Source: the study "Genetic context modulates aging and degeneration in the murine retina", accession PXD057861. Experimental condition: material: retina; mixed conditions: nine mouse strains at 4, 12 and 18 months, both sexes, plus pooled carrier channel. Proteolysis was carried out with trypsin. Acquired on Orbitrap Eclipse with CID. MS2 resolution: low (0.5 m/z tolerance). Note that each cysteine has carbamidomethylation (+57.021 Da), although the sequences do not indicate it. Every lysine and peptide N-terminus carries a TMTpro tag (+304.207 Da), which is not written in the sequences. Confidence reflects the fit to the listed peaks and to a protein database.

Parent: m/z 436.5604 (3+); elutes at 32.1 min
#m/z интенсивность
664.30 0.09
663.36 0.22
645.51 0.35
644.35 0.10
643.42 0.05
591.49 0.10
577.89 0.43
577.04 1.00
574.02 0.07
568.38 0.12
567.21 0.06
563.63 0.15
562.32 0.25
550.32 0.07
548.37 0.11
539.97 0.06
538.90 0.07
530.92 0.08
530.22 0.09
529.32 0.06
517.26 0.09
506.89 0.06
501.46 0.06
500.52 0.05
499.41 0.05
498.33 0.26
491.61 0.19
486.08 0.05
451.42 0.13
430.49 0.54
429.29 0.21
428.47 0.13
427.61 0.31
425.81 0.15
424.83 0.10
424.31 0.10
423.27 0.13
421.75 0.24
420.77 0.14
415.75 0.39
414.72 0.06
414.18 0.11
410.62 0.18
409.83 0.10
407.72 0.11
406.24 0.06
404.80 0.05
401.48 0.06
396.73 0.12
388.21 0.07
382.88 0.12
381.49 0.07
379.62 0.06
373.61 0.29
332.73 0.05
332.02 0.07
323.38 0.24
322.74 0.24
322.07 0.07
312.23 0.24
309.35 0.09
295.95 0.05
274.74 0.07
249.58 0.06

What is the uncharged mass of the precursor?
Multiplying (m/z − 1.00728) by 3 gives a neutral mass of 1306.659 Da.

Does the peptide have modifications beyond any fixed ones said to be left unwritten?
None to report.

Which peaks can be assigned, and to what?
{"312.23": "y2 +HR", "498.33": "y4 +AD", "645.51": "y5 +F", "562.32": "b3 +GAE", "663.36": "b4 +T", "323.38": "y5(2+) or b4-H2O(2+)", "499.41": "y4 13C", "664.30": "b4 13C"}

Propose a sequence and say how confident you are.
* GAETFADHR (95%)

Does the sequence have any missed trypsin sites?
Zero missed sites.